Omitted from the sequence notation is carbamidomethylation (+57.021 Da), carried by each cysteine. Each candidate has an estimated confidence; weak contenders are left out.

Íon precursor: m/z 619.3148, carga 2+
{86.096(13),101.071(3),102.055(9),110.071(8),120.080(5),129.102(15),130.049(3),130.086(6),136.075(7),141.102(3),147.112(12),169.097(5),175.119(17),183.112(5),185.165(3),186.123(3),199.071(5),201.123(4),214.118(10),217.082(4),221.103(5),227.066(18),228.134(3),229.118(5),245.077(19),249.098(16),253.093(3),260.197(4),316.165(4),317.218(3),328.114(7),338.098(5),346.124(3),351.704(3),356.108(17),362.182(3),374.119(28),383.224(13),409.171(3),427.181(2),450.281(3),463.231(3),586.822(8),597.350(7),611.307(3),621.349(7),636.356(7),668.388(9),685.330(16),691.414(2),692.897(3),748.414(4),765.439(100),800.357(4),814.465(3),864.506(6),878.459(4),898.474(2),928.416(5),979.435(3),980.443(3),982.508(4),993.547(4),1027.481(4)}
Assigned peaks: 175.119 = y1, 450.281 = y3, 597.350 = y4, 668.388 = y5, 765.439 = y6, 383.224 = y6^2, 864.506 = y7, 993.547 = y8, 245.077 = b2, 374.119 = b3, 748.414 = y6-17, 227.066 = b2-18, 356.108 = b3-18, 102.055 = a1, 217.082 = a2, 346.124 = a3, 141.102 = internal-PA-28, 169.097 = internal-PA, 201.123 = internal-EV-28, 229.118 = internal-EV, 316.165 = internal-PAF, 463.231 = internal-PAFF, 120.080 = imm. F
Putative IDs:
- EDEVPAFFKR (confident)
Formula: C57H84N14O17
Error: +0.9 ppm
Matched intensity: 56%
Backbone bonds with an ion: 7 of 9
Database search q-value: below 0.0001

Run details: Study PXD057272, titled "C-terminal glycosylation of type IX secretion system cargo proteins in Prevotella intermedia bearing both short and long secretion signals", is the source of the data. The sample was prepared from Prevotella intermedia ATCC 25611 = DSM 20706. Sample details: strain: ATCC 25611; medium: brain-heart infusion and tryptic soy broth with hemin, vitamin K and cysteine; time: 24 h growth. The peptides result from digestion with trypsin. The instrument in this experiment was Orbitrap Fusion Lumos.